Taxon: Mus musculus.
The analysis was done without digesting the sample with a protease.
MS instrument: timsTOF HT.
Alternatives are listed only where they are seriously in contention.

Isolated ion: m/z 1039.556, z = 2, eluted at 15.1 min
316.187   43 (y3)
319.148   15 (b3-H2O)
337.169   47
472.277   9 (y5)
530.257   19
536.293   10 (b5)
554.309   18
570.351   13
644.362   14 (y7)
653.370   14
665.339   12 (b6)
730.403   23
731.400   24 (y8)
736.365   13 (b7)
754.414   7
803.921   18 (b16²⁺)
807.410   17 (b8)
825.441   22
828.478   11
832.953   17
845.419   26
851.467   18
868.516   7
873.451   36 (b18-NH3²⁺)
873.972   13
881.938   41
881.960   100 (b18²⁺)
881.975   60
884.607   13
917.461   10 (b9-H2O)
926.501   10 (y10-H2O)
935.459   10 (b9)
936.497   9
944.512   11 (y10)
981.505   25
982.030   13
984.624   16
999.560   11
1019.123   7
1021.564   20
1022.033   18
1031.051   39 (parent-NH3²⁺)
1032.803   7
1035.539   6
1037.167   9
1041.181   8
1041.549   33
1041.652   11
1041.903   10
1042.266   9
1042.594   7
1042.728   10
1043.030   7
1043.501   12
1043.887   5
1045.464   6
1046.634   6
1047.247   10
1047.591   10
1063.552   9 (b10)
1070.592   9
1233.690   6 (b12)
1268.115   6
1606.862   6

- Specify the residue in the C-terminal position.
  Valine, i.e. V.

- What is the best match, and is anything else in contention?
  AHQAKEAAQKAVNSATGVPTV (0.99)

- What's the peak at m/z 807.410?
  mz=807.410; ion=b8; description=the first 8 residues (AHQAKEAA), charge 1+

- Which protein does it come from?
  Polyadenylate-binding protein 1 (Pabpc1, P29341), residues 616 to 636.

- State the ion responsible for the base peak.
  That's b18²⁺ at m/z 881.960, in other words the first 18 residues (AHQAKEAAQKAVNSATGV), charge 2+.

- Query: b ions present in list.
  b5, b6, b7, b8, b9, b10, b12, b16 and b18.